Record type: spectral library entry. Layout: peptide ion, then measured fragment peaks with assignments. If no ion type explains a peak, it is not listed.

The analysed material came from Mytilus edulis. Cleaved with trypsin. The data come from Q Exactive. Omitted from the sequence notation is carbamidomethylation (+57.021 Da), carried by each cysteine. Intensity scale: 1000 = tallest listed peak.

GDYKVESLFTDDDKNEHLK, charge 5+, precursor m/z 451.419
173.055  156 "b2"
173.128  570 "int. SL-CO"
176.106  336 "y4+++"
189.086  149 "int. ES-CO"
201.122  225 "int. SL"
217.080  163 "int. ES"
251.149  164 "int. HL"
260.196  372 "y2"
292.164  250 "int. YK"
391.232  137 "int. YKV"
397.254  289 "y3"
442.234  331 "y7++"
444.244  129 "int. KVES"
494.233  125 "int. NEHL"
499.747  343 "y8++"
506.260  159 "int. DYKV"
526.295  140 "y4"
545.265  160 "b5-H2O"
557.259  533 "y9++"
563.280  223 "b5"
598.781  130 "y10-H2O++"
599.274  142 "y10-NH3++"
607.783  1000 "y10++"
622.329  176 "y5-H2O"
640.342  656 "y5"
672.314  132 "y11-H2O++"
681.318  476 "y11++"
761.341  151 "b7-H2O"
768.432  284 "y6"
883.463  271 "y7"
998.488  206 "y8"
1113.505  293 "y9"
Conf.: very strong

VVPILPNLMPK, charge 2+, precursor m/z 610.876
86.097  1000 "imm L/I"
104.053  89 "imm M"
129.102  316 "y1-H2O"
130.086  105 "y1-NH3"
147.112  233 "y1"
171.149  440 "a2"
199.144  121 "b2"
244.165  412 "y2"
324.227  204 "int. PIL"
325.186  564 "int. LPN"
375.206  83 "y3"
438.272  150 "int. ILPN"
456.225  285 "int. PNLM"
511.804  160 "y9++"
648.407  113 "int. PILPNL"
699.383  887 "y6"
812.466  655 "y7"
925.543  147 "y8"
1022.607  155 "y9"
Conf.: very strong